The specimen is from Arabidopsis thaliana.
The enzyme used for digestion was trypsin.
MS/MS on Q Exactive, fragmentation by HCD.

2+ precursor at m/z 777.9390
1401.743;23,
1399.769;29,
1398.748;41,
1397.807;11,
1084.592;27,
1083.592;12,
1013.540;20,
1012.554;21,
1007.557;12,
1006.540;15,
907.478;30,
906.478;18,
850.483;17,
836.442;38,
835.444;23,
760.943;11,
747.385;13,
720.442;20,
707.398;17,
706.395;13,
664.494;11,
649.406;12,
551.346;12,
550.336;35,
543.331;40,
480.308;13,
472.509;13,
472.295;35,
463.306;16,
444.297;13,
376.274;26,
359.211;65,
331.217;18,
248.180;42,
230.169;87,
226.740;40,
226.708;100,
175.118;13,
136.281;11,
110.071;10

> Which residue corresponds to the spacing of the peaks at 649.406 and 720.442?
Taking the difference yields 71.036, in agreement with alanine (A), residue mass 71.037.

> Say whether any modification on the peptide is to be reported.
Yes. To be listed: a TMT 6/10/11-plex tag on the N-terminus and a TMT 6/10/11-plex tag on K10.

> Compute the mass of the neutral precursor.
1553.863 Da, the result of (m/z minus 1.00728) times 2.

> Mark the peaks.
cleaved tag 230.169, a1+ 331.217, b1+ 359.211, y1+ 376.274, a2+ 444.297, y2+ 463.306, b2+ 472.295, b3+ 543.331, y3+ 550.336, y3+ isotope 551.346, y4+ 649.406, b4+ 706.395, y5+ 720.442, b5+ 835.444, b6+ 906.478, y7+ 1012.554, y8+ 1083.592

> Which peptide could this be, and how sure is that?
[+229.1629]-ELAYEAVSSK[+229.1629]
How sure: 0.99
Next best: none

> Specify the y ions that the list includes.
y1, y2, y3, y4, y5, y7 and y8.